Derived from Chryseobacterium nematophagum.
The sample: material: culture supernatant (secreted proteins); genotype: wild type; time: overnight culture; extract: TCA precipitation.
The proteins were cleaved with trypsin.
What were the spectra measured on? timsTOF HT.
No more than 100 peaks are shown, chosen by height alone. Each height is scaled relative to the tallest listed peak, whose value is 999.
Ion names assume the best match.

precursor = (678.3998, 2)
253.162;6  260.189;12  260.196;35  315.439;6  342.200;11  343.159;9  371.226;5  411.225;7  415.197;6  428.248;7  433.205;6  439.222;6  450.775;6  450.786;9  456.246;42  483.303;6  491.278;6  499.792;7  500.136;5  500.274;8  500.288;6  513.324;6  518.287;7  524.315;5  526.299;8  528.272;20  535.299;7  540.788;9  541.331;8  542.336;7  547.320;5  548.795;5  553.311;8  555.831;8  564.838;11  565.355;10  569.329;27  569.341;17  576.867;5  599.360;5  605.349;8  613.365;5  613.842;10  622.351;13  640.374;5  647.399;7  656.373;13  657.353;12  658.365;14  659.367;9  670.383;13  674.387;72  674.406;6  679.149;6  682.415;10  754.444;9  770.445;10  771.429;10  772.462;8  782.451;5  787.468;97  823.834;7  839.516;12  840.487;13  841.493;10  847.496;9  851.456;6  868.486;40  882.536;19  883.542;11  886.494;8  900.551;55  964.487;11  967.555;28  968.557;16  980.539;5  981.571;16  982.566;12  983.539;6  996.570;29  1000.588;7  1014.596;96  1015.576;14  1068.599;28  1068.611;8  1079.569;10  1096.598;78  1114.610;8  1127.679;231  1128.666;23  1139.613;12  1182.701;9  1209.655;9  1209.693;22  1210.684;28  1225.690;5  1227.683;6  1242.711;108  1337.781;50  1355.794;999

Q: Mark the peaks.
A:
| m/z | ion |
|---|---|
| 260.196 | y2 |
| 518.287 | y4 |
| 674.387 | y5 |
| 787.468 | y6 |
| 900.551 | y7 |
| 450.775 | y7++ |
| 1014.596 | y8 |
| 1127.679 | y9 |
| 1242.711 | y10 |
| 342.200 | b3 |
| 456.246 | b4 |
| 569.329 | b5 |
| 682.415 | b6 |
| 967.555 | b8 |
| 1096.598 | b9 |
| 1209.693 | b10 |
| 605.349 | b10++ |
| 500.274 | y4-H2O |
| 656.373 | y5-H2O |
| 657.353 | y5-NH3 |
| 770.445 | y6-NH3 |
| 882.536 | y7-H2O |
| 555.831 | y9-NH3++ |
| 1225.690 | y10-NH3 |
| 439.222 | b4-NH3 |
| 1079.569 | b9-NH3 |
| 428.248 | a4 |
| 541.331 | a5 |
| 1068.611 | a9 |
| 1355.794 | prec |
| 343.159 | int(DLN) |
| 415.197 | int(REQ[Deamidated]) |
| 883.542 | y7-H2O iso1 |
| 968.557 | b8 iso1 |

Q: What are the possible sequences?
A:
* LDLNLIREQ[Deamidated]LK, 99%

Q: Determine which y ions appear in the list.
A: y2, y4, y5, y6, y7, y8, y9 and y10.

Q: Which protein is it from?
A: T9SS C-terminal target domain-containing protein (D1632_17435, A0A3M7L7U5), residues 39 to 49; number of other genes with the same peptide: 1.

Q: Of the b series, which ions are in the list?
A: b3, b4, b5, b6, b8, b9 and b10.

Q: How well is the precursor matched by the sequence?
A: +2.2 ppm, based on a calculated m/z of 678.3983.